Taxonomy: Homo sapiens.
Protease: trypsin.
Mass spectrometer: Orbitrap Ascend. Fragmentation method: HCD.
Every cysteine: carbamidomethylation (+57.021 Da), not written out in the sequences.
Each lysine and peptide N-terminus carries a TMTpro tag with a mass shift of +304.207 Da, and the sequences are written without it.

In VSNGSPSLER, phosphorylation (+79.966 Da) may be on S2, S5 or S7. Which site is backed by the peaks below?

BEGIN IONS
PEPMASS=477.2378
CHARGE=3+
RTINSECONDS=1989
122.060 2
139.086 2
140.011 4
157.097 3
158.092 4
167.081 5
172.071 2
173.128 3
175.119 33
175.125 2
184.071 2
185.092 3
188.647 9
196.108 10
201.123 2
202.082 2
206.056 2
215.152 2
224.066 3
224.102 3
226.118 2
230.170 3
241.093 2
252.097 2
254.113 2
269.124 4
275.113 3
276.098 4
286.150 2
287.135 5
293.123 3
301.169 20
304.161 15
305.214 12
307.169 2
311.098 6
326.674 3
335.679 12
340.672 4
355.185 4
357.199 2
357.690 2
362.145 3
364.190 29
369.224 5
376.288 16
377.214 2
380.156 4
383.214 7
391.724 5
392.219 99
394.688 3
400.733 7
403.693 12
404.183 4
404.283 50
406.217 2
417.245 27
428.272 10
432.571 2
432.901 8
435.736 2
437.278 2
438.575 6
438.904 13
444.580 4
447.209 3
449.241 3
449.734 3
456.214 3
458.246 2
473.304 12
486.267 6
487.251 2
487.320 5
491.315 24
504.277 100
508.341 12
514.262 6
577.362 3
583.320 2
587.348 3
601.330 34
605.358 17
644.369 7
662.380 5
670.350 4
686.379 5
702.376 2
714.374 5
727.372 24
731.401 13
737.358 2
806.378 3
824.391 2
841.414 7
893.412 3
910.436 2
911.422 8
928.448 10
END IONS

y5²⁺ at 301.169, y4 at 504.277 and y5 at 601.330 can be matched with the modification on S5, but not with it on S7. The signal assigned to b2 at 491.315, b3 at 605.358 and b4 at 662.380 is compatible with S5 and not with S2. So it is S5: VSNGS(+79.97)PSLER.

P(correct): 0.99
Annotation: {"y4": 504.277, "b1": 404.283, "y5": 601.330, "y1": 175.119, "y7-H3PO4²⁺": 364.190, "y3": 417.245, "y7-H3PO4": 727.372, "b2": 491.315, "y5²⁺": 301.169, "b3": 605.358, "a1": 376.288, "y2": 304.161, "b5-H3PO4": 731.401, "whole tag": 305.214, "y6-H3PO4²⁺": 335.679, "b2-H2O": 473.304, "y9-H3PO4": 928.448, "b4-H2O": 644.369, "y8-H3PO4": 841.414, "y4-H2O": 486.267, "b4": 662.380, "y2-NH3": 287.135, "int(PS-H2O)": 167.081, "precursor-H3PO4³⁺": 444.580, "y1-NH3": 158.092, "y6-H3PO4": 670.350, "int(PS-CO)": 157.097, "a3": 577.362, "int(SL-CO)": 173.128, "int(PS)": 185.092, "b3-H2O": 587.348, "int(SL)": 201.123, "y4-NH3": 487.251, "y5-H2O": 583.320, "y2-H2O": 286.150, "int(SN)": 202.082, "int(SN-H2O)": 184.071, "int(NG)": 172.071}